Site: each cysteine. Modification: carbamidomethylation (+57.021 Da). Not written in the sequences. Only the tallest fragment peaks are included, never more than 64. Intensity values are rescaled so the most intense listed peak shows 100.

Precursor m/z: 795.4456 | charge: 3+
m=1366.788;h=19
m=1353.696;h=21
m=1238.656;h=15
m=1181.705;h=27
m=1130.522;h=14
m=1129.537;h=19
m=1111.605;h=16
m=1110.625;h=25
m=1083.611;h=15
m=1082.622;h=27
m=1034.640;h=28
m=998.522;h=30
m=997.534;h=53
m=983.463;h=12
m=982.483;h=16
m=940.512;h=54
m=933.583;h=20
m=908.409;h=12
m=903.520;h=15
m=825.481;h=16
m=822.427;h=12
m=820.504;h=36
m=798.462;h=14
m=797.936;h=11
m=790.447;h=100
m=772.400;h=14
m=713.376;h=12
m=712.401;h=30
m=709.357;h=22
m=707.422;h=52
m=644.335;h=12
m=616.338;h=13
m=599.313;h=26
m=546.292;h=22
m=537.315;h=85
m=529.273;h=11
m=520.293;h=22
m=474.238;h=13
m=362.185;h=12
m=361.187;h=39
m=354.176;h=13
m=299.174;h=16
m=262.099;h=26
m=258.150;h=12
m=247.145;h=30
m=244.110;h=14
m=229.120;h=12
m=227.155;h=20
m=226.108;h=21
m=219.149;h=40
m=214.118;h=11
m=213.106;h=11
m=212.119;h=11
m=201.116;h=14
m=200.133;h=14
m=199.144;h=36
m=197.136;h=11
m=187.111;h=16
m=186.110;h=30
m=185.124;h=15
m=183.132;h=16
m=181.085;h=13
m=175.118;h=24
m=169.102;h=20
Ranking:
#1 IRAEELLDGIQDKIPTFQGLK, firm, 99%
Elemental formula: C107H178N28O33
Calculated mass: 2383.3111 Da
Error: +1.6 ppm
Intensity explained: 28%
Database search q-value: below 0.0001
Organism: Mus musculus
Measured neutral mass: 2383.315 Da
Peak annotations: 599.31 (b5) | 644.34 (PTFQGL internal) | 712.40 (b6) | 790.45 (y7) | 797.94 (b14^2) | 825.48 (b7) | 903.52 (y8) | 940.51 (b8) | 997.53 (b9) | 1082.62 (a10) | 1110.63 (b10) | 1238.66 (b11) | 1353.70 (b12)

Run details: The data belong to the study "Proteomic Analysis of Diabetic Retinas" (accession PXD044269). The biological source of the sample is Mus musculus. The study asks how diabetes changes the retinal proteome and O-glycoproteome in mice. Retinas from streptozotocin-induced diabetic and vehicle-treated control mice were taken 12 weeks after injection and analysed by global GeLC-MS/MS proteomics, with a separate O-glycan enriched workflow. Conditions of this sample: strain: C57BL/6J; material: retina; extract: global proteome (no glycan enrichment). Proteins were cut into peptides with trypsin. Acquired on LTQ Orbitrap Velos.